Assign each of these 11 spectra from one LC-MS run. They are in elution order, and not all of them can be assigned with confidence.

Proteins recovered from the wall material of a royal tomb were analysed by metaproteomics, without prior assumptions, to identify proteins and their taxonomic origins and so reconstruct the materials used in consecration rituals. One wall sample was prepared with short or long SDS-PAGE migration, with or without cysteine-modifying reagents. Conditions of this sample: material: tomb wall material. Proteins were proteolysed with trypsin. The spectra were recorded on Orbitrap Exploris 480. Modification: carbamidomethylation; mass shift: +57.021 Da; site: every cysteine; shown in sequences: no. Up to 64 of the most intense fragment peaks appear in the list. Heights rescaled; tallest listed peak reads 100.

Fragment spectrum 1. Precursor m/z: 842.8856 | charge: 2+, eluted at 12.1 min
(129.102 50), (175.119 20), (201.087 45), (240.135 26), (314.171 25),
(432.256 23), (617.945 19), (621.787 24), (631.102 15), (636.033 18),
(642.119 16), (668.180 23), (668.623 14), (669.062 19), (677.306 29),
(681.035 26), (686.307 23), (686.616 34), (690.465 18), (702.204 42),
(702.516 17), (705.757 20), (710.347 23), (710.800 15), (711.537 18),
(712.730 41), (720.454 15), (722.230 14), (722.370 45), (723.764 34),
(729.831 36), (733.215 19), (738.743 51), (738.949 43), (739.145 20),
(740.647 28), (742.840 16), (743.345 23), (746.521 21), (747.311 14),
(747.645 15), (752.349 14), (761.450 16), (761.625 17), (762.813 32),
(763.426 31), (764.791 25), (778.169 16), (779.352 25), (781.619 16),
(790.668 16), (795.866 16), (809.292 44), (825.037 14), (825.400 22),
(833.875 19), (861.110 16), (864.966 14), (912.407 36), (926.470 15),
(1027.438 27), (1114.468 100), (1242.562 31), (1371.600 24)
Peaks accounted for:
mz,ion
432.256,y3 +REK
710.347,y5 +YD
912.407,y7 +SD
1027.438,y8 +D
1114.468,y9 +S
1242.562,y10 +K
621.787,y10^2
1371.600,y11 +E
686.307,y11^2
742.840,y12^2 +I
201.087,b2 +AE
314.171,b3 +I
129.102,y1-18
677.306,y11-18^2
833.875,prec-18^2
743.345,y12^2+i
Candidates:
- AEIEKSDSDYDREK [0.99]
Modified residues: none

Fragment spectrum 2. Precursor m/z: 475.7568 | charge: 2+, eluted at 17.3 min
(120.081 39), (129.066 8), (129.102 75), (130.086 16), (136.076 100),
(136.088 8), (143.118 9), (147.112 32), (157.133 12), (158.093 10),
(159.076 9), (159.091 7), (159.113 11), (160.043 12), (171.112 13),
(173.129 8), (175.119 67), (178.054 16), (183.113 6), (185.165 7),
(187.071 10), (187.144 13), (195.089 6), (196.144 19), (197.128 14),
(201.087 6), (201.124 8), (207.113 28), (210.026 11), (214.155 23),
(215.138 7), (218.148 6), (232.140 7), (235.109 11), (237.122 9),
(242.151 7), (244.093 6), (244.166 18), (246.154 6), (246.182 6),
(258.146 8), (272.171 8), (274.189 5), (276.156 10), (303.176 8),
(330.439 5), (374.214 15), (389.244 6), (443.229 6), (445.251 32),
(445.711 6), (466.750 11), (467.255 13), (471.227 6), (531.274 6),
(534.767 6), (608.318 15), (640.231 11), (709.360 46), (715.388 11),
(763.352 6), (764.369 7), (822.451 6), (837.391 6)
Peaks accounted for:
mz,ion
175.119,y1 +R
232.140,y2 +G
303.176,y3 +A
374.214,y4 +A
445.251,y5 +A
608.318,y6 +Y
709.360,y7 +T
822.451,y8 +L
242.151,b2 +QL
158.093,y1-17
214.155,a2
466.750,prec-18^2
136.076,immonium Y
Candidates:
- QLTYAAAGR [0.99]
Modified residues: none

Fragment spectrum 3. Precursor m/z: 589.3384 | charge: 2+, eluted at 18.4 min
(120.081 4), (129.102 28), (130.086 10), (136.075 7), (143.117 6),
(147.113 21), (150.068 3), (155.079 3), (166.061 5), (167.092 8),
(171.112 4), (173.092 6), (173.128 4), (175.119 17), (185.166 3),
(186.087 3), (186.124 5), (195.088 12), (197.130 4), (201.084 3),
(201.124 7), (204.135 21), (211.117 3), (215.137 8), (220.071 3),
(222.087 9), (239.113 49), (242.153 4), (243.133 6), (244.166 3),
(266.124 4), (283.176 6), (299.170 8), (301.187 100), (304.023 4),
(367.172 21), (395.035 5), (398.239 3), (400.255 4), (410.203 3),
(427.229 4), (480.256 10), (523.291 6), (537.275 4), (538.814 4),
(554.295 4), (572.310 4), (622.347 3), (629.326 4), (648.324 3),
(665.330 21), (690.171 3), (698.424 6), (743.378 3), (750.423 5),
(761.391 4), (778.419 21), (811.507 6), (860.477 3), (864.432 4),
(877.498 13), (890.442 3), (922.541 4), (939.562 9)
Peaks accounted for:
mz,ion
147.113,y1 +K
204.135,y2 +G
301.187,y3 +P
400.255,y4 +V
698.424,y7 +GQI
811.507,y8 +I
939.562,y9 +Q
538.814,y10^2 +H
239.113,b2 +TH
367.172,b3 +Q
480.256,b4 +I
537.275,b5 +G
665.330,b6 +Q
778.419,b7 +I
129.102,y1-18
130.086,y1-17
186.124,y2-18
283.176,y3-18
922.541,y9-17
761.391,b7-17
211.117,a2
750.423,a7
143.117,int(IG-28)
171.112,int(IG)
186.087,int(GQ)
197.130,int(VP)
266.124,int(HQ)
299.170,int(QIG)
398.239,int(GQIV)
427.229,int(QIGQ)
Candidates:
- THQIGQIVPGK [0.99]
Modified residues: none

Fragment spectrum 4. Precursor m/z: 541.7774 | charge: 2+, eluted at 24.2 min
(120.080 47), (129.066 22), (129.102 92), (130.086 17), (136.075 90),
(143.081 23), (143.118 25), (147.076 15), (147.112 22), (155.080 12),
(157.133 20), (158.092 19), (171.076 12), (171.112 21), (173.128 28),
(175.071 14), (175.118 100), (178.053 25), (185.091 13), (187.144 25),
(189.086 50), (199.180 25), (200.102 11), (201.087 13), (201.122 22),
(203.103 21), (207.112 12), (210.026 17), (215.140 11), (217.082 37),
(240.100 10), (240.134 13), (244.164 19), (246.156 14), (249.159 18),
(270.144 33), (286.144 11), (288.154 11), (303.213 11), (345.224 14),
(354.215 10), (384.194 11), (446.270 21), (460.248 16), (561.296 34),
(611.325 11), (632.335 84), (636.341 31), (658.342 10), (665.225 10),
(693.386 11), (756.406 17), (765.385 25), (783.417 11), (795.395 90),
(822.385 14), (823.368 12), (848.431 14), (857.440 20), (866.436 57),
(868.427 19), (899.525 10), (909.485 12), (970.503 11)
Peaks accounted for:
mz,ion
175.118,y1 +R
246.156,y2 +A
345.224,y3 +V
460.248,y4 +D
561.296,y5 +T
632.335,y6 +A
795.395,y7 +Y
175.071,b2 +SS
288.154,b3 +L
158.092,y1-17
270.144,b3-18
147.076,a2
136.075,immonium Y
Candidates:
- SSLYATDVAR [0.99]
Modified residues: none

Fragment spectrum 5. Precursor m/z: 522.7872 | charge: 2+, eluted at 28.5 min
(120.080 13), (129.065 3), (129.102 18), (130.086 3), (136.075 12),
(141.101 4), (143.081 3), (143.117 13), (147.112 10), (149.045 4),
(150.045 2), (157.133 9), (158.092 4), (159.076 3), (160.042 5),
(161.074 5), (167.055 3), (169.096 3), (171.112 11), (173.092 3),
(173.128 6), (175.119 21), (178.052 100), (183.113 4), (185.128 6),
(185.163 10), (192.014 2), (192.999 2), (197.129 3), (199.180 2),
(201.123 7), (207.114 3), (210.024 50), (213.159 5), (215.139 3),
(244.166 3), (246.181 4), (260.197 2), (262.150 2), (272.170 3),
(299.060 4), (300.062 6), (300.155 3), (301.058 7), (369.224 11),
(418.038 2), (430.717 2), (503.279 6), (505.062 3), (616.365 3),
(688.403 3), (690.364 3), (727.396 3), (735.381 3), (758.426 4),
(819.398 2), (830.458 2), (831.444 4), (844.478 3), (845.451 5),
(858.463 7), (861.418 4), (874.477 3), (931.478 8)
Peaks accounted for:
mz,ion
175.119,y1 +R
262.150,y2 +S
688.403,y6
874.477,y8 +AD
931.478,y9 +G
171.112,b2 +LG
158.092,y1-17
143.117,a2
Candidates:
- LGADEVVVSR [0.75]
- ALDELDAAVK [0.10]
- something unlisted [0.15]
More than one sequence is compatible with the scan.

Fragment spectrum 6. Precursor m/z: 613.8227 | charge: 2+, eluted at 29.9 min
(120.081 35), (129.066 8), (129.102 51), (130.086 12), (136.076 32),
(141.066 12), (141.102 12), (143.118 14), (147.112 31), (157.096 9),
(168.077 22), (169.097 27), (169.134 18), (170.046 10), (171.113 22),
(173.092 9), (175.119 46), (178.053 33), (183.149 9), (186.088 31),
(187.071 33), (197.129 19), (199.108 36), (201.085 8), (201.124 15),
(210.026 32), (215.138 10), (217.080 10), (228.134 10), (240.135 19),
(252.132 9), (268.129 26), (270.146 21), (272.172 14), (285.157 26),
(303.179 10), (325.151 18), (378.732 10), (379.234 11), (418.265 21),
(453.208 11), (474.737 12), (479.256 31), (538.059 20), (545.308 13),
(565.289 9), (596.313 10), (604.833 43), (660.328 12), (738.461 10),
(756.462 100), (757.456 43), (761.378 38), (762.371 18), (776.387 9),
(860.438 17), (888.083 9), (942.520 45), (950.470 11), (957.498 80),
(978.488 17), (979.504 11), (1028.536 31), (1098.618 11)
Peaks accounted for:
mz,ion
175.119,y1 +R
303.179,y3 +GA
545.308,y5 +IE
660.328,y6 +D
761.378,y7 +T
860.438,y8 +V
957.498,y9 +P
479.256,y9^2
1028.536,y10 +A
199.108,b2 +TP
270.146,b3 +A
252.132,b3-18
171.113,a2
Candidates:
- TPAPVTDIEGAR [0.99]
Modified residues: none

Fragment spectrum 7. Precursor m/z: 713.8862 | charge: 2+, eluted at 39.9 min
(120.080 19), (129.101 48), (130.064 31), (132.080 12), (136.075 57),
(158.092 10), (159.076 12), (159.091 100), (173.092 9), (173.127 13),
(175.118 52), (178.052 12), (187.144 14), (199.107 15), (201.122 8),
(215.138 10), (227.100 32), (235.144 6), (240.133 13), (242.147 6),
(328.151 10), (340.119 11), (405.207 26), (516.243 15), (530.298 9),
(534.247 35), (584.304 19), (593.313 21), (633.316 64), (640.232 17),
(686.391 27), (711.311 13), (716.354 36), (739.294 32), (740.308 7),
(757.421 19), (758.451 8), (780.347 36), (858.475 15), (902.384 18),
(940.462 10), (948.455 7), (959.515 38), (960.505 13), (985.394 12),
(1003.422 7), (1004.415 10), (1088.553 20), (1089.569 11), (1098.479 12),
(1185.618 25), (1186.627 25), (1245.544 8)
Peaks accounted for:
mz,ion
175.118,y1 +R
530.298,y4 +QLN
686.391,y6 +GV
757.421,y7 +A
858.475,y8 +T
959.515,y9 +T
1088.553,y10 +E
1185.618,y11 +P
593.313,y11^2
242.147,b3 +AGL
158.092,y1-17
584.304,y11-18^2
1186.627,y11+i
Candidates:
- AGLPETTAGVQLNR [0.99]
Modified residues: none

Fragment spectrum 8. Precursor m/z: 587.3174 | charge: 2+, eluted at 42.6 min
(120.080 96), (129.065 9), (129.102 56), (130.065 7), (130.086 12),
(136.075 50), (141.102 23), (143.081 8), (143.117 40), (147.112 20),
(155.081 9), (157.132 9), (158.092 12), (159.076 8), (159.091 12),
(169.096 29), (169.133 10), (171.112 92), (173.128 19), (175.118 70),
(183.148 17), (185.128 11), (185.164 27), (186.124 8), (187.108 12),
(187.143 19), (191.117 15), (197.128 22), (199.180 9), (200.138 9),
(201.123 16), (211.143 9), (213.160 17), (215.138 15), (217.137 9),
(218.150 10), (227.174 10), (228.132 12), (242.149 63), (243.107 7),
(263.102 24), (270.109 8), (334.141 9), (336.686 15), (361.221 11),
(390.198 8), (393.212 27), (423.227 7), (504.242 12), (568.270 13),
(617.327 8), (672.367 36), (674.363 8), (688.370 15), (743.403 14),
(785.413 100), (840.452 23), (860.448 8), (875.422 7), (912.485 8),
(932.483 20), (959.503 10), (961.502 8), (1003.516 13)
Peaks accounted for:
mz,ion
147.112,y1 +K
218.150,y2 +A
390.198,y4 +GD
504.242,y5 +N
617.327,y6 +L
688.370,y7 +A
785.413,y8 +P
393.212,y8^2
932.483,y9 +F
1003.516,y10 +A
171.112,b2 +VA
242.149,b3 +A
129.102,y1-18
130.086,y1-17
200.138,y2-18
201.123,y2-17
143.117,a2
141.102,int(PA-28)
143.081,int(AA)
157.132,int(AL-28)
169.096,int(PA)
185.128,int(AL)
228.132,int(LN)
568.270,int(PALNGD)
120.080,immonium F
Candidates:
- VAAFPALNGDAK [0.99]
Modified residues: none

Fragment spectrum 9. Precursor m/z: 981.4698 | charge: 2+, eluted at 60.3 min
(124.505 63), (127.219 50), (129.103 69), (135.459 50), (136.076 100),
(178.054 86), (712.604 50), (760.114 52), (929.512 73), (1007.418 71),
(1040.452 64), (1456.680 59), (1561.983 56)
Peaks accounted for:
mz,ion
1456.680,y12
136.076,immonium Y
Candidates:
- KDYVRTCIM[Oxidation]NNGVGYR [0.60]
- something unlisted [0.40]

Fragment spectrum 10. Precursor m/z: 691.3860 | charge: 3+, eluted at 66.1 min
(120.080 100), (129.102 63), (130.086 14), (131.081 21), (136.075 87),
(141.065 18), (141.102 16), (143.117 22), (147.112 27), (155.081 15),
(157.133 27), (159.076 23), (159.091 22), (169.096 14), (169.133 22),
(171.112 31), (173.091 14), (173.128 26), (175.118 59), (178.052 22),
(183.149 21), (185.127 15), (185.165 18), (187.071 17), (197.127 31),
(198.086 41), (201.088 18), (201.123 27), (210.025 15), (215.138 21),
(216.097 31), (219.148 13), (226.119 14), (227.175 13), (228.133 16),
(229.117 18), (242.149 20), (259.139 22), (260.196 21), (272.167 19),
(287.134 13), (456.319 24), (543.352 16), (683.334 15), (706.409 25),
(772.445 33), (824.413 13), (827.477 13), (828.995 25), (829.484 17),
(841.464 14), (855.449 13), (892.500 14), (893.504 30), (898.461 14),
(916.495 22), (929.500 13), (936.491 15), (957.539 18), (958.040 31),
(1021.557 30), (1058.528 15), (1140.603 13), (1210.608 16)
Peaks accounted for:
mz,ion
147.112,y1 +K
260.196,y2 +L
456.319,y4 +PV
543.352,y5 +S
706.409,y6 +Y
1021.557,y9 +DSI
772.445,y14^2
828.995,y15^2 +I
893.504,y16^2 +E
957.539,y18^2 +GA
159.076,b2 +AS
216.097,b3 +G
287.134,b4 +A
129.102,y1-18
130.086,y1-17
141.065,b2-18
198.086,b3-18
898.461,b18-17^2
131.081,a2
259.139,a4
136.075,immonium Y
958.040,y18^2+i
Candidates:
- ASGAEIGRIPVDSIYSPVLK [0.99]
Modified residues: none

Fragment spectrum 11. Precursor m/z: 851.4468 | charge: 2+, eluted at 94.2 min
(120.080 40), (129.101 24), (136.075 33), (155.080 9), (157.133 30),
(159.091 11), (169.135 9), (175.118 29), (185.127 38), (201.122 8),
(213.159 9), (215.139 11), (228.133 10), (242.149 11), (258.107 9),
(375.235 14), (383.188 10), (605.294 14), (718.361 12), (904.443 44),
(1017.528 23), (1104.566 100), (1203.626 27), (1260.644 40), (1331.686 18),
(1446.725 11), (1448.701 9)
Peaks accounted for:
mz,ion
175.118,y1 +R
375.235,y3 +LS
605.294,y5 +DD
718.361,y6 +L
904.443,y7 +W
1017.528,y8 +I
1104.566,y9 +S
1203.626,y10 +V
1260.644,y11 +G
1331.686,y12 +A
1446.725,y13 +D
185.127,b2 +AL
157.133,a2
201.122,int(SI)
228.133,int(AGV)
258.107,int(ADA)
159.091,immonium W
Candidates:
- ALADAGVSIWLDDLSR [0.99]
Modified residues: none